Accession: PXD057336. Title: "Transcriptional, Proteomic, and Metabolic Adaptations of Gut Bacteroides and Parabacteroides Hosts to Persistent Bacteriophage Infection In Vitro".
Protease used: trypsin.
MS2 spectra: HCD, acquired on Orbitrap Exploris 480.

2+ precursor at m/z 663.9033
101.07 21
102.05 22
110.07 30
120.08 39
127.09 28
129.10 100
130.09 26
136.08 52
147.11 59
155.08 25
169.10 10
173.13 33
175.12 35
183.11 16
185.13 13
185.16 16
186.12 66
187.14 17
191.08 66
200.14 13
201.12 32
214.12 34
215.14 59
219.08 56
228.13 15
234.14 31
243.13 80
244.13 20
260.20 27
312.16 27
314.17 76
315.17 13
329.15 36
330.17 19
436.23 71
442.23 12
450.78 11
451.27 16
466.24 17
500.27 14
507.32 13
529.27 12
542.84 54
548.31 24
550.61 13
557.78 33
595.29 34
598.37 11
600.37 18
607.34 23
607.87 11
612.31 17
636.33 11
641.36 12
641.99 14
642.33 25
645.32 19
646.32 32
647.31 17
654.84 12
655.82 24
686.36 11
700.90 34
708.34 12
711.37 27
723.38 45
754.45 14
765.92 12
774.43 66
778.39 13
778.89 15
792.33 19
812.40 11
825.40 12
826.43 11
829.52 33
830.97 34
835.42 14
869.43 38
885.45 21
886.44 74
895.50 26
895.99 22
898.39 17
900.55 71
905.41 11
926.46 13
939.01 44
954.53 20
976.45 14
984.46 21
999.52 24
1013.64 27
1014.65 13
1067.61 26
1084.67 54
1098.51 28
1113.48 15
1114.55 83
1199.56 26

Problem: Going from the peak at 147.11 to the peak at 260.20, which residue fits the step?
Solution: Between the peaks lies a gap of 113.09, matching leucine or isoleucine (L/I), for which the residue mass is 113.08.

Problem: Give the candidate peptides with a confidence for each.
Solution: LEALANDKVILK
Match probability: 99%

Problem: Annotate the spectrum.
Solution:
y1 147.11
y2 260.20
y7 829.52
y8 900.55
y8²⁺ 450.78
y9 1013.64
y9²⁺ 507.32
y10 1084.67
y10²⁺ 542.84
b2 243.13
b3 314.17
b9 954.53
b10 1067.61
y1-H2O 129.10
y1-NH3 130.09
a2 215.14
E immonium 102.05
Apparently also in the isolation window: M[Oxidation]ATIDKLTNDGTYSNLSK [z=3] - b2 219.08, y2 234.14, y6 711.37, y8 869.43, y9 984.46, y10 1098.51, y11 1199.56